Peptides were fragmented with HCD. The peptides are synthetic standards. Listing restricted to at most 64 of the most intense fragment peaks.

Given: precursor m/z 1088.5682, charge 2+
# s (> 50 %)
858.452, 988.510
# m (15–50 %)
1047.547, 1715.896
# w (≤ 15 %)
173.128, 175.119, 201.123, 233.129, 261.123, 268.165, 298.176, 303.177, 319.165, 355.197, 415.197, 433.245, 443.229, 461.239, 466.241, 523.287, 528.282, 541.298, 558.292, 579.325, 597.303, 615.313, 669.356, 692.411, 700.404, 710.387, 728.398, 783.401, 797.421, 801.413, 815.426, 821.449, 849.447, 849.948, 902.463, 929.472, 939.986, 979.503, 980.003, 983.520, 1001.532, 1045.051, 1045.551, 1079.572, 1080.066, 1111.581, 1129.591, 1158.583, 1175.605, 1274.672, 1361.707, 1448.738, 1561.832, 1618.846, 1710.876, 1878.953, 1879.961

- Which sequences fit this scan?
  SLPYPGLSSVQPEELIYQR
ID confidence: 99%

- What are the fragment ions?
  175.119 y1; 303.177 y2; 466.241 y3; 579.325 y4; 692.411 y5; 821.449 y6; 1047.547 y8; 1175.605 y9; 1274.672 y10; 1361.707 y11; 1448.738 y12; 1561.832 y13; 1618.846 y14; 1715.896 y15; 858.452 y15++; 1878.953 y16; 939.986 y16++; 988.510 y17++; 1045.051 y18++; 201.123 b2; 298.176 b3; 461.239 b4; 558.292 b5; 615.313 b6; 728.398 b7; 815.426 b8; 902.463 b9; 1001.532 b10; 1129.591 b11; 1158.583 y9-NH3; 801.413 y14-NH3++; 849.447 y15-H2O++; 979.503 y17-H2O++; 980.003 y17-NH3++; 443.229 b4-H2O; 597.303 b6-H2O; 710.387 b7-H2O; 797.421 b8-H2O; 983.520 b10-H2O; 1111.581 b11-H2O; 173.128 a2; 433.245 a4; 700.404 a7; 1079.572 precursor-H2O++; 233.129 int. PY-CO; 261.123 int. PY; 268.165 int. PGL; 355.197 int. PGLS; 415.197 int. PYPG; 528.282 int. PYPGL; 541.298 int. PGLSSV; 849.948 y15-H2O++ isotope; 1045.551 y18++ isotope; 1879.961 y16 isotope

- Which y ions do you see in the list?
  y1, y2, y3, y4, y5, y6, y8, y9, y10, y11, y12, y13, y14, y15, y16, y17 and y18.

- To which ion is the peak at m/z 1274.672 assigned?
  Identity of m/z 1274.672: y10 - the last 10 residues (VQPEELIYQR), charge 1+.

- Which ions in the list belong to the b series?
  b2, b3, b4, b5, b6, b7, b8, b9, b10 and b11.